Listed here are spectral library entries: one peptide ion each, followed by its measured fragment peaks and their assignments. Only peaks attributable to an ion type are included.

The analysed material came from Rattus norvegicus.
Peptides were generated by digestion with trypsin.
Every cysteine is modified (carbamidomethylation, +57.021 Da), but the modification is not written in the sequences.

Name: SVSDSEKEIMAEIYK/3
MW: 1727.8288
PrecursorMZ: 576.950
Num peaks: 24
102.055 5 imm E
104.053 4 imm M
129.102 33 y1-H2O
130.086 10 y1-NH3
136.076 19 imm Y
147.113 15 y1
159.113 100 a2
175.071 3 internal SD-CO
187.108 12 b2
201.087 4 internal AE
203.066 8 internal SD
203.085 2 internal MA
272.087 3 internal SDS-H2O
290.098 3 internal SDS
310.176 15 y2
314.170 3 internal AEI
332.127 5 internal MAE
423.259 3 y3
445.211 4 internal EIMA
623.340 6 y5
754.377 5 y6
771.870 4 y13^2+
867.463 3 y7
996.499 5 y8
Posterior probability: 0.99

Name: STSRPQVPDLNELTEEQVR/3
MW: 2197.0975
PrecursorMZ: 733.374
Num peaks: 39
102.055 12 imm E
158.092 7 y1-NH3
161.092 10 a2
175.119 36 y1
185.092 10 internal PD-CO
189.087 8 b2
203.102 7 internal TE-CO
213.087 51 internal PD
215.139 7 internal LT
216.098 7 internal NE-CO
226.082 11 internal NE-H2O
226.118 18 internal PQ
231.097 10 internal TE
244.092 10 internal NE
258.108 7 b3-H2O
274.187 8 y2
325.186 8 internal PQV
326.170 11 internal PDL
357.176 8 internal LNE
402.247 19 y3
432.220 14 b4
440.214 18 internal QVPD
531.289 28 y4
569.254 15 internal PDLNE
629.335 8 a6
642.319 6 y5-H2O
657.332 20 b6
660.330 27 y5
728.404 64 a7
756.399 59 b7
761.378 100 y6
874.462 41 y7
968.479 57 b9
1003.502 17 y8
1081.564 14 b10
1100.524 7 y9-NH3
1117.550 15 y9
1195.602 10 b11
1324.640 7 b12
Posterior probability: 0.99